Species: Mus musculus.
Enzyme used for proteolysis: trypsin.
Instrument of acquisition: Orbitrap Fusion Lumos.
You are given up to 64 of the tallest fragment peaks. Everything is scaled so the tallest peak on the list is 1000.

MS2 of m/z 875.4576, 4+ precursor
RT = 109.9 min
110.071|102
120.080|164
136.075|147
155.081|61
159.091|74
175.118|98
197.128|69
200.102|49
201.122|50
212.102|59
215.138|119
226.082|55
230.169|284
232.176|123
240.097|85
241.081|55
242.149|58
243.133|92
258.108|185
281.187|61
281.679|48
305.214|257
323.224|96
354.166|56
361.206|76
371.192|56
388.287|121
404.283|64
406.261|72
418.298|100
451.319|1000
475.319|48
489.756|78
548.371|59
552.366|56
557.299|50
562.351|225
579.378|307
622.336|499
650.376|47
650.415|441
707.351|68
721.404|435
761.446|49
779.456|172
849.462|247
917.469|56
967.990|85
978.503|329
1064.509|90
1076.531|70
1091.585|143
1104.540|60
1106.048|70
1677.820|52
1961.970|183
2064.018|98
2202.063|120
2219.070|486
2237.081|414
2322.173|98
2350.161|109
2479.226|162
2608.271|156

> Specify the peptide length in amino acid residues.
Residue count: 25.

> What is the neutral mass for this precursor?
(m/z − 1.00728) × 4 = 3497.801 Da.

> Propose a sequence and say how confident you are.
[TMTpro]-TSEVQELQNDLDRETSSLQELEAQK[TMTpro]
P(correct): 99%
Runners-up: none found

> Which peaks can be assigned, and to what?
y1 +K[TMTpro] at 451.319, y2 +Q at 579.378, y3 +A at 650.415, y4 +E at 779.456, b1 +[TMTpro]-T at 406.261, b3 +SE at 622.336, b4 +V at 721.404, b5 +Q at 849.462, b6 +E at 978.503, b7 +L at 1091.585, b14 at 1961.970, b17 +TSS at 2237.081, b18 +L at 2350.161, y2-NH3 at 562.351, y2-NH3++ at 281.679, y4-H2O at 761.446, b17-H2O at 2219.070, a18 at 2322.173, int. AQ at 200.102, int. SL at 201.122, int. EL-CO at 215.138, int. QE-H2O at 240.097, int. LQ at 242.149, int. EL at 243.133, int. QE at 258.108, int. QEL at 371.192, whole tag at 305.214

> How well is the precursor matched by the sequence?
Taking 875.4568 as the calculated m/z, the error equals +0.9 ppm.

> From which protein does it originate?
Epidermal growth factor receptor substrate 15-like 1 (Eps15l1, Q60902), residues 416 to 440.

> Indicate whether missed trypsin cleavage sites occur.
Missed cleavages: 1; C-terminal to R13.